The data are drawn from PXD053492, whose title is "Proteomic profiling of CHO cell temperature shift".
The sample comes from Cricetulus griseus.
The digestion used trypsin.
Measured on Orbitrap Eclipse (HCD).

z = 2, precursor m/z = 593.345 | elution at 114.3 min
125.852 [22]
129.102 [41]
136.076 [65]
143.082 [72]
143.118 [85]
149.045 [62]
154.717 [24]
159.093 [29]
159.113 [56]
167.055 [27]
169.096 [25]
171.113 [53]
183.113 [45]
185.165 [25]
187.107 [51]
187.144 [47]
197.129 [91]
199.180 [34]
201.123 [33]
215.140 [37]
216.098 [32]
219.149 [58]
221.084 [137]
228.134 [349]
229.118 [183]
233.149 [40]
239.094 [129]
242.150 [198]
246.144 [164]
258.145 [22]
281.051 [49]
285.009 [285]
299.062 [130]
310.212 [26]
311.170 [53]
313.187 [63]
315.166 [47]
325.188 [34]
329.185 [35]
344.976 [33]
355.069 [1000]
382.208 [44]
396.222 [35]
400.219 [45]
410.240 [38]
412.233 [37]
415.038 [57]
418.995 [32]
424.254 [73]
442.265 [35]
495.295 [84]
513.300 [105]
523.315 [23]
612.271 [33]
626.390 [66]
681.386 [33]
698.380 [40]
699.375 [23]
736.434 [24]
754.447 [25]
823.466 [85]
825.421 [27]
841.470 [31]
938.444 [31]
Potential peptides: {"AAVASLLQSVQV": "very strong"}
Modifications: none | Formula: C52H92N14O17 | Theoretical neutral mass: 1184.6765 Da | Share of listed intensity explained: 33% | Bond coverage: 9 of 11 | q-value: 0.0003 | Protein's organism: Cricetulus griseus | Precursor neutral mass: 1184.675 Da | Cleavage: one end was not made by the enzyme
Peak labels: b2 143.082 | y2-H2O 228.134 | y2-NH3 229.118 | b3 242.150 | y2 246.144 | internal-VAS 258.145 | b4 313.187 | internal-QSV 315.166 | b5-H2O 382.208 | b5 400.219 | internal-SLLQ 442.265 | b6-H2O 495.295 | b6 513.300 | b7 626.390 | b8-H2O 736.434 | b8 754.447 | b9-H2O 823.466 | b9 841.470